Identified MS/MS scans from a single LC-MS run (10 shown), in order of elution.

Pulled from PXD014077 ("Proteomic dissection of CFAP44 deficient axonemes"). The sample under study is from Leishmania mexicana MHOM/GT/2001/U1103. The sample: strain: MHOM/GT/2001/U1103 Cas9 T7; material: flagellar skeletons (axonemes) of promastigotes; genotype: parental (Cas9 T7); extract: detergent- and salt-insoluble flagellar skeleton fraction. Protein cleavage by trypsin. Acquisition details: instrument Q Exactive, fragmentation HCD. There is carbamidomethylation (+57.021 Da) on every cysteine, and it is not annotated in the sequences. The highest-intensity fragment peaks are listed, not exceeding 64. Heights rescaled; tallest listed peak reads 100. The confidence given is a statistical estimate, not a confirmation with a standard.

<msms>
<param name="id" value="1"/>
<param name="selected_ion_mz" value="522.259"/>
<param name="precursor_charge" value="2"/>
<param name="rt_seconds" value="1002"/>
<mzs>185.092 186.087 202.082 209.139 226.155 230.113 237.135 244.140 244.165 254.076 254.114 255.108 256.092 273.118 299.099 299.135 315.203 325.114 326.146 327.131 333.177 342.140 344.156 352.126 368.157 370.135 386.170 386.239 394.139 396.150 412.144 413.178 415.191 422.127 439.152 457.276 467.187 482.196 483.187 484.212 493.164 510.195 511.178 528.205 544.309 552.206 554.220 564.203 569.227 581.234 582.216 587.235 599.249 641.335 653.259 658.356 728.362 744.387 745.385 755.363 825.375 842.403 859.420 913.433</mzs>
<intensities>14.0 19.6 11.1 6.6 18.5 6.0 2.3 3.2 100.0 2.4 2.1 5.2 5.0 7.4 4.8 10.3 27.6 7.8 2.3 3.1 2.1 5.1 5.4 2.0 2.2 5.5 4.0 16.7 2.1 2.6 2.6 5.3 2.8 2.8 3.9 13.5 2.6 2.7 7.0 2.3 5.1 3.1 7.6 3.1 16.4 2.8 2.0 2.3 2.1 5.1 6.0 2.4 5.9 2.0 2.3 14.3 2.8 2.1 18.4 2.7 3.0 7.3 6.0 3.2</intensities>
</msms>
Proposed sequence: [+42.0106]-AANSNSAAAPK
Posterior probability: 99%
Peaks accounted for: 185.092 b2; 186.087 int AN; 202.082 int NS; 226.155 y2-18; 230.113 int SAA; 244.165 y2; 255.108 int ANS-18; 273.118 int ANS; 299.135 b3; 315.203 y3; 344.156 int NSAA; 368.157 b4-18; 386.170 b4; 386.239 y4; 457.276 y5; 482.196 b5-18; 483.187 b5-17; 544.309 y6; 569.227 b6-18; 587.235 b6; 658.356 y7; 728.362 y8-17; 745.385 y8; 842.403 y9-17; 859.420 y9; 913.433 y10-17

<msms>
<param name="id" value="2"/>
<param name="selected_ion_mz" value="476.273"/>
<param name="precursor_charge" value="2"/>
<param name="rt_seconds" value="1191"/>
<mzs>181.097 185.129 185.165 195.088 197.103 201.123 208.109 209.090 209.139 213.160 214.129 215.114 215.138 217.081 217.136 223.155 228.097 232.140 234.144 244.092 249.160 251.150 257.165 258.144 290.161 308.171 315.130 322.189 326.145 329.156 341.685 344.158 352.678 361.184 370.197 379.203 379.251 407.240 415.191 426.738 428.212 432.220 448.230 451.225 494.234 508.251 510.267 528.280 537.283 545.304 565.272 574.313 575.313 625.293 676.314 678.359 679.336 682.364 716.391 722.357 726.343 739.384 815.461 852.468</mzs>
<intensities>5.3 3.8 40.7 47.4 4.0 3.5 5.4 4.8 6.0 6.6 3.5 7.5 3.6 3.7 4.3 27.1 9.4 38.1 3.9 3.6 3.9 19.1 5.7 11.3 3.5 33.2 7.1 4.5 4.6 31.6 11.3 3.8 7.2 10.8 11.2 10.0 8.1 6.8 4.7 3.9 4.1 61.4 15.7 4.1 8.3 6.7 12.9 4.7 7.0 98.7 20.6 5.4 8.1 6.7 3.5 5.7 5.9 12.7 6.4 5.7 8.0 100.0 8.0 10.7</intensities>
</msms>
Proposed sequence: VIGHLAEGR
Posterior probability: 99%
Peaks accounted for: 185.129 int LA; 185.165 a2; 195.088 int GH; 213.160 b2; 214.129 y2-18; 215.114 y2-17; 232.140 y2; 308.171 int IGH; 322.189 int HLA; 341.685 y6^2; 344.158 y3-17; 361.184 y3; 370.197 y7^2; 407.240 b4; 415.191 y4-17; 426.738 y8^2; 432.220 y4; 528.280 y5-17; 545.304 y5; 682.364 y6; 722.357 y7-17; 739.384 y7; 852.468 y8
Another precursor seems to contribute: HIQDAIQK/2 at m/z 476.77, with 251.150 b2; 494.234 b4; 565.272 b5; 678.359 b6; 815.461 y7

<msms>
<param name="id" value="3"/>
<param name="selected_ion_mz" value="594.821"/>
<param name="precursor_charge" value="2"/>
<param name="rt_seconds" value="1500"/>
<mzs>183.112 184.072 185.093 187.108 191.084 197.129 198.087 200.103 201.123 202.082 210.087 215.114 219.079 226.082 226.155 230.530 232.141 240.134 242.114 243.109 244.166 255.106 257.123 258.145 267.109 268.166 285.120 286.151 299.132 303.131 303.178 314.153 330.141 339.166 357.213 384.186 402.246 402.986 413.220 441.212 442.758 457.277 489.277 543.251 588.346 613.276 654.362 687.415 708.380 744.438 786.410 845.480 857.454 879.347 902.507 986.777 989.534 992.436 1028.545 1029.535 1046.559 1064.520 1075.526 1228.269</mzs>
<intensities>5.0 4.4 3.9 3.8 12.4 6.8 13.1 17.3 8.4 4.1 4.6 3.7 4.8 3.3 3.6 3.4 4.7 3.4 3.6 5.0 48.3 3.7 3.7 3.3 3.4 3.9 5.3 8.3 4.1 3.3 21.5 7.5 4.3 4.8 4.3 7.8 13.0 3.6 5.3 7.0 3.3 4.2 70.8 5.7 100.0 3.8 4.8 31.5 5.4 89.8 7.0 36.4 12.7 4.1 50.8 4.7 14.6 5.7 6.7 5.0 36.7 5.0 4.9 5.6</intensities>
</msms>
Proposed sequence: AAGSGTGVVSVAGR
Posterior probability: 99%
Peaks accounted for: 184.072 int GSG-18; 187.108 int VS; 200.103 b3; 202.082 int GSG; 215.114 y2-17; 232.141 y2; 240.134 int TGV-18; 258.145 int TGV; 286.151 y3-17; 303.131 int GSGT; 303.178 y3; 357.213 int TGVV; 402.246 y4; 489.277 y5; 588.346 y6; 687.415 y7; 744.438 y8; 845.480 y9; 902.507 y10; 989.534 y11; 1028.545 y12-18; 1029.535 y12-17; 1046.559 y12

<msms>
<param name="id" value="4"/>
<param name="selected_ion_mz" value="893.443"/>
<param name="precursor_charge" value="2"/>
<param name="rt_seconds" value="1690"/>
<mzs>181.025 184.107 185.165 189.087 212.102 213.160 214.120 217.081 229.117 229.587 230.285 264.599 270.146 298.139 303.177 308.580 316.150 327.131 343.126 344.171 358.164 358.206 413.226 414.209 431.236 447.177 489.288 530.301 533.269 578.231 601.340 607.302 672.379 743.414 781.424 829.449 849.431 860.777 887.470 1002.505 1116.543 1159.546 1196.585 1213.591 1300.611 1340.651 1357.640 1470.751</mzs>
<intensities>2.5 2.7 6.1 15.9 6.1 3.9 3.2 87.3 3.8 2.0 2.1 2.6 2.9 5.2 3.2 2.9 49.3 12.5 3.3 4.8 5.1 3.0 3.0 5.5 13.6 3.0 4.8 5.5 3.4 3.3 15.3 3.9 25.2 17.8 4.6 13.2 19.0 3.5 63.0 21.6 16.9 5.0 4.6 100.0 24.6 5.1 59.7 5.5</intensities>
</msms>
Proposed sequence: SEVIGSPNDGSAAAVQQR
Posterior probability: 99%
Peaks accounted for: 184.107 int PN-28; 185.165 int VI-28; 189.087 a2; 212.102 int PN; 213.160 int VI; 214.120 int AAA; 217.081 b2; 229.117 int EV; 298.139 b3-18; 303.177 y2; 316.150 b3; 327.131 int PND; 413.226 y3-18; 414.209 y3-17; 431.236 y3; 530.301 y4; 601.340 y5; 607.302 y12^2; 672.379 y6; 743.414 y7; 887.470 y9; 1002.505 y10; 1116.543 y11; 1213.591 y12; 1300.611 y13; 1357.640 y14

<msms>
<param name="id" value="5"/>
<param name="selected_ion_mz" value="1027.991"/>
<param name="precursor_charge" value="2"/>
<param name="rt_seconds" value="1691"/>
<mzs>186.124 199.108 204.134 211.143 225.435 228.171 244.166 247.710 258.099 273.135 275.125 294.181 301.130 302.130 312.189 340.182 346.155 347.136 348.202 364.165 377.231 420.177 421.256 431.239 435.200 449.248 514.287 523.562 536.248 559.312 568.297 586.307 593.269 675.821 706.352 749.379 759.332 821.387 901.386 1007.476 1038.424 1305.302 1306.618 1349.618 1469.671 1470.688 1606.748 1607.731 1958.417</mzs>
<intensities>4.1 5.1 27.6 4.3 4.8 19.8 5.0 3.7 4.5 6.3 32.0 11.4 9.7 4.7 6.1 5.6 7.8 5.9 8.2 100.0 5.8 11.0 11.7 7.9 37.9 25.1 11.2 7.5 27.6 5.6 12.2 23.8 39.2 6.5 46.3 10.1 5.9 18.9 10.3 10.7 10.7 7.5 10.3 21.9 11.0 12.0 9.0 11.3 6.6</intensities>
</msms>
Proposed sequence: TPIHHYSGNNLDLGTACGK
Posterior probability: 99%
Peaks accounted for: 186.124 y2-18; 199.108 b2; 204.134 y2; 211.143 int PI; 273.135 int HY-28; 275.125 int HH; 294.181 b3-18; 301.130 int HY; 312.189 b3; 346.155 y3-18; 347.136 y3-17; 348.202 int PIH; 364.165 y3; 421.256 a4; 431.239 b4-18; 435.200 y4; 449.248 b4; 536.248 y5; 568.297 b5-18; 586.307 b5; 593.269 y6; 706.352 y7; 749.379 b6; 821.387 y8; 1007.476 b9; 1306.618 y13; 1349.618 b12; 1469.671 y14; 1606.748 y15

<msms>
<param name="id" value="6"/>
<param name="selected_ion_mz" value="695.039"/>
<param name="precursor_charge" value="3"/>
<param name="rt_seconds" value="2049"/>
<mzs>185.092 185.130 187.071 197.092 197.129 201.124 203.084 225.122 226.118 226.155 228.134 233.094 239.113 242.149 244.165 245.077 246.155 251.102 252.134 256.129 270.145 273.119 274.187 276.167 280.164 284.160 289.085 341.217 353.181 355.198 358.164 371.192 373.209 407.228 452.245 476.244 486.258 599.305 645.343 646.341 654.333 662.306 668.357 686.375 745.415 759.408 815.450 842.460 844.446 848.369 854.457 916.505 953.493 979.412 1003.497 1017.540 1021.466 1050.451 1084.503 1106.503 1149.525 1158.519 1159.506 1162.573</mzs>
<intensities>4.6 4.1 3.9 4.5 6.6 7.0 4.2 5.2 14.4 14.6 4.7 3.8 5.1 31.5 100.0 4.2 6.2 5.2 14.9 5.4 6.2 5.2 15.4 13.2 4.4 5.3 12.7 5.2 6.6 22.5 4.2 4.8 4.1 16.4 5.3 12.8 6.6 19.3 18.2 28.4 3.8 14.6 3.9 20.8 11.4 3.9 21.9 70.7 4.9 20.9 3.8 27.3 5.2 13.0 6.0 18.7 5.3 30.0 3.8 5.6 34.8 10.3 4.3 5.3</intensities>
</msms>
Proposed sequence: VTKDELPATSAQPVSSVEPK
Posterior probability: 90%
Peaks accounted for: 201.124 b2; 226.155 y2-18; 244.165 y2; 252.134 int PAT-18; 270.145 int PAT; 284.160 int PVS; 355.198 y3-18; 358.164 int DEL; 371.192 int PVSS; 373.209 y3; 486.258 int KDEL; 599.305 int PVSSVE; 646.341 y6; 668.357 b6-18; 686.375 b6; 745.415 y7; 842.460 y8; 854.457 b8; 953.493 y9-17
Another precursor seems to contribute: TGNTTTGISVFHR/2 at m/z 695.86, with 273.119 b3; 645.343 y5; 815.450 y7; 916.505 y8

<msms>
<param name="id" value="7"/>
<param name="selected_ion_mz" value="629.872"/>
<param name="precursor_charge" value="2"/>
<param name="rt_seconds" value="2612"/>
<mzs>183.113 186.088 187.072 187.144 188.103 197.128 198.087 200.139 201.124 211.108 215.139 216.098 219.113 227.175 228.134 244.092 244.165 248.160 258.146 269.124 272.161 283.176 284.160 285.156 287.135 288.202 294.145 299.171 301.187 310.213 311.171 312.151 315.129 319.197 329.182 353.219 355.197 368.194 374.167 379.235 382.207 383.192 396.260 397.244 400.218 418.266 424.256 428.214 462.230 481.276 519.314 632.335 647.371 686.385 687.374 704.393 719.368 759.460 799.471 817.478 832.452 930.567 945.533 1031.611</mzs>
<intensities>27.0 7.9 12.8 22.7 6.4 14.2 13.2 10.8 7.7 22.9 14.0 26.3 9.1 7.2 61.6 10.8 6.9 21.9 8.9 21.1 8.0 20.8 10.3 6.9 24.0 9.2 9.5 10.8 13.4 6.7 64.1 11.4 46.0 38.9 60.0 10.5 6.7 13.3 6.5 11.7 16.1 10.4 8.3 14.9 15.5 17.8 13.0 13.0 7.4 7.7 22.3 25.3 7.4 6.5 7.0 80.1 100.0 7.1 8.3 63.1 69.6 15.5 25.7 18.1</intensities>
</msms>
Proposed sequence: LNTLLGQTVATK
Posterior probability: 99%
Peaks accounted for: 183.113 int TV-18; 186.088 int GQ; 187.144 int TL-28; 188.103 int NT-28; 197.128 int TL-18; 198.087 int NT-18; 200.139 a2; 201.124 int TV; 211.108 b2-17; 215.139 int TL; 216.098 int NT; 227.175 int LL; 228.134 b2; 248.160 y2; 269.124 int GQT-18; 272.161 int TVA; 287.135 int GQT; 299.171 int LGQ; 301.187 a3; 311.171 b3-18; 319.197 y3; 329.182 b3; 400.218 int LGQT; 418.266 y4; 424.256 b4-18; 519.314 y5; 647.371 y6; 686.385 y7-18; 687.374 y7-17; 704.393 y7; 799.471 y8-18; 817.478 y8; 930.567 y9; 1031.611 y10

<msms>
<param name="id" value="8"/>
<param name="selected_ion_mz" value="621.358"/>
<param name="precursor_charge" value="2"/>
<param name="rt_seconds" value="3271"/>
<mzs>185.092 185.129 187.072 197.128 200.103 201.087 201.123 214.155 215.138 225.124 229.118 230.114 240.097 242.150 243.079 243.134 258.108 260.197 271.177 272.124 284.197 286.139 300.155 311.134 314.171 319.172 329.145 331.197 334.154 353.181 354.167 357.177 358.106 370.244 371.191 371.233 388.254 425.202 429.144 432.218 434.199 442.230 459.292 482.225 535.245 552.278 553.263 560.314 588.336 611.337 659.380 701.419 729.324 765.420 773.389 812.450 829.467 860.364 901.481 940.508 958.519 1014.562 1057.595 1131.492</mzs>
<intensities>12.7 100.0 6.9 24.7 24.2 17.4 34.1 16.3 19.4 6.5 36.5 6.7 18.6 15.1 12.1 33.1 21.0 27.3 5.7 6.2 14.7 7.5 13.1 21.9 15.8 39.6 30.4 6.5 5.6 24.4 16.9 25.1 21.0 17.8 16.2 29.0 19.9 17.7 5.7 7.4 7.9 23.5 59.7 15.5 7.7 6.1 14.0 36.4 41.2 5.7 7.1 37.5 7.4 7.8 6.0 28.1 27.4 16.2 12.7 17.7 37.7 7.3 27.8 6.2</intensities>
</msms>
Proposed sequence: AIVEQLEAQLK
Posterior probability: 99%
Peaks accounted for: 185.129 b2; 260.197 y2; 284.197 b3; 311.134 int EAQ-18; 314.171 int LEA; 329.145 int EAQ; 353.181 int EQL-18; 357.177 int VEQ; 370.244 y3-18; 371.191 int EQL; 371.233 y3-17; 388.254 y3; 442.230 int QLEA; 459.292 y4; 588.336 y5; 701.419 y6; 765.420 b7-18; 812.450 y7-17; 940.508 y8-18; 958.519 y8; 1057.595 y9
Another precursor seems to contribute: LGTQLEGFINQVGAERK/3 at m/z 620.67, with 560.314 y5; 659.380 y6; 901.481 y8; 1014.562 y9

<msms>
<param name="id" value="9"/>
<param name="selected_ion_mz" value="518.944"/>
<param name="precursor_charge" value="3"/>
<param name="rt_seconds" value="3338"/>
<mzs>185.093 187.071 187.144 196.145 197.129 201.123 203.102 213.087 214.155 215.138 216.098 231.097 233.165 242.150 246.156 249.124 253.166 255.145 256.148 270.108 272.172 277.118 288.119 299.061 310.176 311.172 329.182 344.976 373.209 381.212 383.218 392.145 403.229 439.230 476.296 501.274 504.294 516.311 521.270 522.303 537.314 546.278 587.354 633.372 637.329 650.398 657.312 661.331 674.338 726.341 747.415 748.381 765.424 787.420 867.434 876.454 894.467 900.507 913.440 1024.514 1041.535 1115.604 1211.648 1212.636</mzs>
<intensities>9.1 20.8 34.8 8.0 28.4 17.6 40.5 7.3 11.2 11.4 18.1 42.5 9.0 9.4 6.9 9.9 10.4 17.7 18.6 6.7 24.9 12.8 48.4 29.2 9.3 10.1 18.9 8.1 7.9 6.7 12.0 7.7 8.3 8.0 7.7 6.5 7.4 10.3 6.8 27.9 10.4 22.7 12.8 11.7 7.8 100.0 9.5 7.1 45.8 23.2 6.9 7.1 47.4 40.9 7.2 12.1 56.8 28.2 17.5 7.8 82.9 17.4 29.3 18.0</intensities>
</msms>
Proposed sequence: ITEGLFEDLRAYK
Posterior probability: 99%
Peaks accounted for: 187.144 a2; 197.129 b2-18; 215.138 b2; 270.108 int TEG-18; 288.119 int TEG; 310.176 y2; 381.212 y3; 383.218 y6^2; 392.145 int FED; 504.294 int LRAY; 521.270 y8^2; 537.314 y4; 633.372 y5-17; 650.398 y5; 747.415 y6-18; 765.424 y6; 876.454 y7-18; 894.467 y7; 1024.514 y8-17; 1041.535 y8; 1211.648 y10

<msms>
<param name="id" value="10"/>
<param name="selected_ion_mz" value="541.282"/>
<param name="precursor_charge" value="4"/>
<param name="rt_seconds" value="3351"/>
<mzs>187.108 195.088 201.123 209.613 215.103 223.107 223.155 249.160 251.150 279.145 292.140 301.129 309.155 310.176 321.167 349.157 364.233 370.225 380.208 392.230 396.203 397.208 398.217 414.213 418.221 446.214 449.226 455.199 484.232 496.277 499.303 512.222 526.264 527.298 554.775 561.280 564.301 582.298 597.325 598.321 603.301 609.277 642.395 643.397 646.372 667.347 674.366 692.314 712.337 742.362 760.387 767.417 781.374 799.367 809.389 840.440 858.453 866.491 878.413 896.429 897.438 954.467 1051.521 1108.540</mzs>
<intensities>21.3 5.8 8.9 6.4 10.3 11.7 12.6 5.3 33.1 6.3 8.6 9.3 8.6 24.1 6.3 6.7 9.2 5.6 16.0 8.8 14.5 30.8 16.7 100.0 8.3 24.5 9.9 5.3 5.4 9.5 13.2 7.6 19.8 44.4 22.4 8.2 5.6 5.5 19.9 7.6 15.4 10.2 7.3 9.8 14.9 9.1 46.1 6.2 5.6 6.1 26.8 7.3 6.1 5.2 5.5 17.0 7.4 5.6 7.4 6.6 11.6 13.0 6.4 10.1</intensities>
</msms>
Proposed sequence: YLHLFPSVPGPGHYTVSYK
Posterior probability: 99%
Peaks accounted for: 187.108 int SV; 195.088 int GH; 201.123 int TV; 223.155 int LH-28; 249.160 a2; 251.150 int LH; 292.140 int PGH; 301.129 int HY; 309.155 int PGPG; 310.176 y2; 364.233 int LHL; 396.203 b3-18; 397.208 y3; 398.217 int HLF; 414.213 b3; 446.214 int PGPGH; 449.226 y7^2; 496.277 y4; 499.303 a4; 526.264 y9^2; 527.298 b4; 554.775 y10^2; 597.325 y5; 603.301 y11^2; 609.277 int PGPGHY; 646.372 a5; 674.366 b5; 760.387 y6; 840.440 b7-18; 858.453 b7; 897.438 y7; 954.467 y8; 1051.521 y9; 1108.540 y10